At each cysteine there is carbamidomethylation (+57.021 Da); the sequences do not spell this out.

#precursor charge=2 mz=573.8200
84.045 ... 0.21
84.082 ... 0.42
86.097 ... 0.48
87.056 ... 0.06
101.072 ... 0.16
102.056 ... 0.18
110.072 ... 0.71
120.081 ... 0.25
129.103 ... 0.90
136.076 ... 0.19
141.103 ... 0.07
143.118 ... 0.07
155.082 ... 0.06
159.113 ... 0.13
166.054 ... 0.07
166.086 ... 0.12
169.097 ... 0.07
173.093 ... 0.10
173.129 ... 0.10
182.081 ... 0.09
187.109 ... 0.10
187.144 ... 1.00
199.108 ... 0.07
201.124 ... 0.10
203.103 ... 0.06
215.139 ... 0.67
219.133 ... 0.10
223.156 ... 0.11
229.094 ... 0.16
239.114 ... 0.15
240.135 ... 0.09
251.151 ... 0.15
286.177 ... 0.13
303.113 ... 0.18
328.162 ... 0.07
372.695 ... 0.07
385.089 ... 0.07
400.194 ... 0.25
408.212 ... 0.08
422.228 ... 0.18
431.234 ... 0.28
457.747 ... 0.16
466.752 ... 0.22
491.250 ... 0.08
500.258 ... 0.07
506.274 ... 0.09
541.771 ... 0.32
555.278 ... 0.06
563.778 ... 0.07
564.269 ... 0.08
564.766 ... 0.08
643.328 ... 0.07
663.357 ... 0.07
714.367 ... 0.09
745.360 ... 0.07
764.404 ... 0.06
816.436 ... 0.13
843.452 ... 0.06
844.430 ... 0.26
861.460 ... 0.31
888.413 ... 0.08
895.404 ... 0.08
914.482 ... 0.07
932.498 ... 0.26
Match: TIAPTGHLHTV
Reliability: 0.99
Mods: none
Monoisotopic mass: 1145.6193 Da
Mass error: +5.4 ppm
Protein: tRNA (adenine(58)-N(1))-methyltransferase catalytic subunit TRMT61A (TRMT61A, Q96FX7)
Protein positions: 124-134
Measured neutral mass: 1145.625 Da
Order not fixed by the main ion series: T1-I2, G6-H9, T10-V11
Identified fragments:
219.133 → y2
663.357 → y6
764.404 → y7
861.460 → y8
431.234 → y8 2+
932.498 → y9
466.752 → y9 2+
215.139 → b2
286.177 → b3
201.124 → y2-H2O
843.452 → y8-H2O
422.228 → y8-H2O 2+
914.482 → y9-H2O
457.747 → y9-H2O 2+
506.274 → b10-H2O 2+
187.144 → a2
141.103 → int. AP-CO
169.097 → int. AP
199.108 → int. PT
223.156 → int. HL-CO
239.114 → int. HT
251.151 → int. HL
643.328 → int. PTGHLH
86.097 → Imm-L/I
110.072 → Imm-H

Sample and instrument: The sample was sourced from Homo sapiens. Sample conditions: material: glioblastoma cell line cells. Fragmentation type: HCD.